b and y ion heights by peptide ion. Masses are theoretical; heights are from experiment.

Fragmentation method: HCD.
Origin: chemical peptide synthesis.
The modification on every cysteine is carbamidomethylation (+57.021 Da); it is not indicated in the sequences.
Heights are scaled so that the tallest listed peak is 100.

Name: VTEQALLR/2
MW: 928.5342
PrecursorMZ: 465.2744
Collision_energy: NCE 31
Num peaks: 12
175.119 19 y1+
201.123 20 b2+
288.203 17 y2+
300.695 1 y5++
330.166 1 b3+
401.287 17 y3+
415.740 1 y7++
472.324 41 y4+
529.262 1 b5+
600.383 61 y5+
729.425 100 y6+
830.473 66 y7+

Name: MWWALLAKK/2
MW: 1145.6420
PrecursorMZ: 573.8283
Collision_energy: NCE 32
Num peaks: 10
147.113 29 y1+
275.208 10 y2+
318.127 44 b2+
346.245 9 y3+
459.329 10 y4+
508.308 12 y8++
572.413 11 y5+
643.450 34 y6+
829.529 100 y7+
1015.609 14 y8+

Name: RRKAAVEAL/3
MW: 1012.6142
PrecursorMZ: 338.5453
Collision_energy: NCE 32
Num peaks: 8
132.102 52 y1+
203.139 11 y2+
292.193 10 b5++
341.727 26 b6++
406.248 100 b7++
441.767 27 b8++
682.447 4 b6+
811.490 6 b7+